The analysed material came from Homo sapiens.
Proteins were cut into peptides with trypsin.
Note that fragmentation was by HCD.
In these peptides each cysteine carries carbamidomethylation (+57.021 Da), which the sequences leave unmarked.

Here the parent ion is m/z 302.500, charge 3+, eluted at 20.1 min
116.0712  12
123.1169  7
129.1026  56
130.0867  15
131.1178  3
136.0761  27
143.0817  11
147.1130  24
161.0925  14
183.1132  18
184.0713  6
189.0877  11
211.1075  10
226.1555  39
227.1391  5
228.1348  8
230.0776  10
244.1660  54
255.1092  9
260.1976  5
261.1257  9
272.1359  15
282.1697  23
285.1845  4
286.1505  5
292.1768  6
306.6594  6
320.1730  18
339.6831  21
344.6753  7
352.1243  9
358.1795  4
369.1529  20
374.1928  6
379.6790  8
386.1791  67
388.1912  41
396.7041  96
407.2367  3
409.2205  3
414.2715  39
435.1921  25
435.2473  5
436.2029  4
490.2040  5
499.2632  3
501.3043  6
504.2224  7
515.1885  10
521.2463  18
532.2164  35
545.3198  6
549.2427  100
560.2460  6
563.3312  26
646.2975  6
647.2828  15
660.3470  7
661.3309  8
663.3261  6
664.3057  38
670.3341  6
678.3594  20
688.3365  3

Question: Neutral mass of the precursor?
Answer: It is 904.478 Da, since (m/z − 1.00728) × 3 gives that value.

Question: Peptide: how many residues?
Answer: 7 amino acid residues.

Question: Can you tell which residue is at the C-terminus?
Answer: Lysine, symbol K.

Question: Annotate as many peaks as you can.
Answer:
mz,ion
129.1026,y1-H2O
130.0867,y1-NH3
136.0761,immonium Y
147.1130,y1
211.1075,b2-NH3
226.1555,y2-H2O
227.1391,y2-NH3
228.1348,b2
244.1660,y2
282.1697,y4++
339.6831,y5++
386.1791,NDR internal
388.1912,y6-NH3++
396.7041,y6++
499.2632,b4
545.3198,y4-H2O
549.2427,NDRY internal
563.3312,y4
660.3470,y5-H2O
661.3309,y5-NH3
678.3594,y5

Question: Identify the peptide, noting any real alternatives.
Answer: LNDRYPK
Probability: 99%

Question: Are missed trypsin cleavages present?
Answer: 1; cleavage was missed after R4.

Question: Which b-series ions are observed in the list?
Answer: b2 and b4.